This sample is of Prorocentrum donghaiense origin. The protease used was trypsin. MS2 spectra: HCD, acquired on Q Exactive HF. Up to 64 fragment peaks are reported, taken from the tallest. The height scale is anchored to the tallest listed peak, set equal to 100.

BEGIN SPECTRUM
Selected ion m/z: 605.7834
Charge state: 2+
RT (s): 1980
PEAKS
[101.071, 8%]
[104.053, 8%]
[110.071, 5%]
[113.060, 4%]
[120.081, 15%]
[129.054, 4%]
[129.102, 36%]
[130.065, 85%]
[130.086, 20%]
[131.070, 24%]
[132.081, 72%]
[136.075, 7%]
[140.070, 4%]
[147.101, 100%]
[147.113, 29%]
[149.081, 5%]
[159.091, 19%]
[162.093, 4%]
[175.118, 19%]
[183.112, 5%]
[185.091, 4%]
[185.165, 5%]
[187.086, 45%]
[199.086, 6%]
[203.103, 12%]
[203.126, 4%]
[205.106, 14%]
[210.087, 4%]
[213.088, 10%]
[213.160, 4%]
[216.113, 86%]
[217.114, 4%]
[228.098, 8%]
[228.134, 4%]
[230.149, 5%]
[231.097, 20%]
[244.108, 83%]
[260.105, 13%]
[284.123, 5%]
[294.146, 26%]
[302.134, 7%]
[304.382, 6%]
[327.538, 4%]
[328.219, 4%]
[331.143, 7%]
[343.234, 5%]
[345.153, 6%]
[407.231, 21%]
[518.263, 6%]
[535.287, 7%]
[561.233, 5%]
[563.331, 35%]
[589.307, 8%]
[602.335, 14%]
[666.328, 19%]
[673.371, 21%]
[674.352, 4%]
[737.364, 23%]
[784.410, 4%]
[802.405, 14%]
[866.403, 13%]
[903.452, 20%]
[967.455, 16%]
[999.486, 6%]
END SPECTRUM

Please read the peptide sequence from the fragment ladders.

The precursor appears at m/z 605.7834 with charge 2+; its neutral mass is 1209.552 Da.

The y ions, taken from the C-terminus, build up from water plus a proton (19.018):
y1 147.113: +128.095 = K
y2 294.146: +147.033 = M(+15.99)
y3 407.231: +113.085 = L/I
y4 535.287: +128.056 = Q
y5 666.328: +131.041 = M
y6 737.364: +71.036 = A
y7 866.403: +129.039 = E
y8 967.455: +101.052 = T
The last y ion falls 243.10 short of MH+, which corresponds to a gap that may be D + K, or D + Q, or E + N, or G + W (this step gives no order)

Take a proton (1.007) as the start and read the b series from the N-terminus:
b2 244.108: +243.101 = a gap that may be D + Q, or E + N, or G + W (this step gives no order)
b3 345.153: +101.045 = T

These singly charged ions give only part of the sequence: [gap 243.101]TEAMQLM[Oxidation]K. Leu and Ile weigh the same, so both are written L.

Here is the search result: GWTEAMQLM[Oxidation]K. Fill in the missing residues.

GW weighs 243.101, for the gap of 243.101.
Peptide mass: 1209.552 Da (calculated).

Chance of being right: 0.99
Peak identities: 101.071 is Q immonium; 104.053 is M immonium; 129.102 is y1-H2O+; 130.086 is y1-NH3+; 147.113 is y1+; 159.091 is W immonium; 216.113 is a2+; 217.114 is a2+ isotope; 230.149 is y2-CH4SO+; 244.108 is b2+; 284.123 is internal-TEA-H2O; 294.146 is y2+; 302.134 is internal-TEA; 331.143 is internal-AMQ; 343.234 is y3-CH4SO+; 345.153 is b3+; 407.231 is y3+; 518.263 is y4-NH3+; 535.287 is y4+; 666.328 is y5+; 737.364 is y6+; 802.405 is y7-CH4SO+; 866.403 is y7+; 903.452 is y8-CH4SO+; 967.455 is y8+